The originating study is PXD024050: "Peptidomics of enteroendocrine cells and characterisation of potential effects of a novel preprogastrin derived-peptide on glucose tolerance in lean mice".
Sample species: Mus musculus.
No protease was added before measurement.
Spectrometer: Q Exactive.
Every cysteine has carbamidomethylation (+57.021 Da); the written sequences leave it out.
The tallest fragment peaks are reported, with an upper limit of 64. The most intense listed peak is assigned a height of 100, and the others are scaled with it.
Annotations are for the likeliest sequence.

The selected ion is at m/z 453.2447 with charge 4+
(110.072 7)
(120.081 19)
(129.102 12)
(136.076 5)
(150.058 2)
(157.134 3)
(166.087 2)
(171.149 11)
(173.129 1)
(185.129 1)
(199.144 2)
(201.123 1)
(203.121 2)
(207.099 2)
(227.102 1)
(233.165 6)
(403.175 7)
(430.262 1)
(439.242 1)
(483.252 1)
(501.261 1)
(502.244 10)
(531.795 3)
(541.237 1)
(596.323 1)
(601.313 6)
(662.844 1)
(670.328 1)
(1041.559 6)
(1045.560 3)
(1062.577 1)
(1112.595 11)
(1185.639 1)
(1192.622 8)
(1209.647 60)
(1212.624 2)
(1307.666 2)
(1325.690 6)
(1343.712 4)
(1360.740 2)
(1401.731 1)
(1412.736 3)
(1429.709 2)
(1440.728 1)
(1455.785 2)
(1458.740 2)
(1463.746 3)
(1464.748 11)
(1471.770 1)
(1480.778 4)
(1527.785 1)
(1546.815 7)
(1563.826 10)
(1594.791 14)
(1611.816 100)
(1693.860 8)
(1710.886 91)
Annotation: 166.087 is y1 +F | 670.328 is y6 | 1041.559 is y9 +SKR | 1112.595 is y10 +A | 1209.647 is y11 +P | 662.844 is y12^2 +D | 1480.778 is y13 +R | 1611.816 is y14 +M | 1710.886 is y15 +V | 199.144 is b2 +VV | 601.313 is b5 +MRD | 1192.622 is y11-NH3 | 596.323 is y11-H2O^2 | 1463.746 is y13-NH3 | 1594.791 is y14-NH3 | 1693.860 is y15-NH3 | 171.149 is a2 | 403.175 is internal-MRD | 502.244 is internal-VMRD | 120.081 is immonium F
Top candidate: VVMRDPASKRSRGFGF
Reliability: confident
Lower-ranked matches: n/a
Modified residues: none | Share of listed intensity explained: 76% | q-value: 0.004 | Source protein: Heterogeneous nuclear ribonucleoproteins A2/B1 (Hnrnpa2b1, O88569) | Position in protein: 51-66 | Protein's organism: Mus musculus | Stretches of unproven order: S8-R10, S11-G15